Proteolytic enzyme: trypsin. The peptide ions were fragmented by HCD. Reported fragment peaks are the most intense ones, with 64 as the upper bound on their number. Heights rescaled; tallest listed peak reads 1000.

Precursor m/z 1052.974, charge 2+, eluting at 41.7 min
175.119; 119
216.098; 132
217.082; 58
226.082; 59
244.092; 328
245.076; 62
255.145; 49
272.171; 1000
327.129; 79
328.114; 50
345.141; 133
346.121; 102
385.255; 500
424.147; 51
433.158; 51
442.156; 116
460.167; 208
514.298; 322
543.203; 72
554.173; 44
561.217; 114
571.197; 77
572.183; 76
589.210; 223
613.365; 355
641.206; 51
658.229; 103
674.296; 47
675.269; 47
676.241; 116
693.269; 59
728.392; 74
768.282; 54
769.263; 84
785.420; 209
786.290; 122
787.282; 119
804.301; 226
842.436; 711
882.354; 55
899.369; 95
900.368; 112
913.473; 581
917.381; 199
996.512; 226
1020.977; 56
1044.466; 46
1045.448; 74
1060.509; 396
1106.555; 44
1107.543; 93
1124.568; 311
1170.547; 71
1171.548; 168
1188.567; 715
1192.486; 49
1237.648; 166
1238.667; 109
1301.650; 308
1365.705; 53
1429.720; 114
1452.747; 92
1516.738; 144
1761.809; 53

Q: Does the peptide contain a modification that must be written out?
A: Yes, the peptide is modified: oxidation on M10.

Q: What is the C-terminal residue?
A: R (arginine).

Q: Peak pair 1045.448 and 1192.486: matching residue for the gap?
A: The match is methionine (M) with oxidation: gap 147.038, residue mass 147.035.

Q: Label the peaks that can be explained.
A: 175.119 (y1+ +R), 272.171 (y2+ +P), 385.255 (y3+ +L), 514.298 (y4+ +E), 613.365 (y5+ +V), 728.392 (y6+ +D), 785.420 (y7+ +G), 842.436 (y8+ +G), 913.473 (y9+ +A), 1060.509 (y10+ +M[+15.9949]), 1188.567 (y11+ +Q), 1301.650 (y12+ +I), 1429.720 (y13+ +Q), 1516.738 (y14+ +S), 244.092 (b2+ +NE), 345.141 (b3+ +T), 460.167 (b4+ +D), 589.210 (b5+ +E), 676.241 (b6+ +S), 804.301 (b7+ +Q), 917.381 (b8+ +I), 1045.448 (b9+ +Q), 1192.486 (b10+ +M[+15.9949]), 255.145 (y2-NH3+), 996.512 (y10-CH4SO+), 1124.568 (y11-CH4SO+), 1170.547 (y11-H2O+), 1171.548 (y11-NH3+), 1237.648 (y12-CH4SO+), 1365.705 (y13-CH4SO+), 1452.747 (y14-CH4SO+), 226.082 (b2-H2O+), 327.129 (b3-H2O+), 328.114 (b3-NH3+), 442.156 (b4-H2O+), 571.197 (b5-H2O+), 572.183 (b5-NH3+), 658.229 (b6-H2O+), 786.290 (b7-H2O+), 899.369 (b8-H2O+), 216.098 (a2+), 561.217 (a5+), 1020.977 (parent-CH4SO++), 1044.466 (parent-NH3++), 217.082 (internal TD), 245.076 (internal DE), 346.121 (internal ETD), 433.158 (internal TDES)

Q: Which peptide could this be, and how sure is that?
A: NETDESQIQM[+15.9949]AGGDVELPR
Confidence in the match: high, 99%
Other candidates: none in contention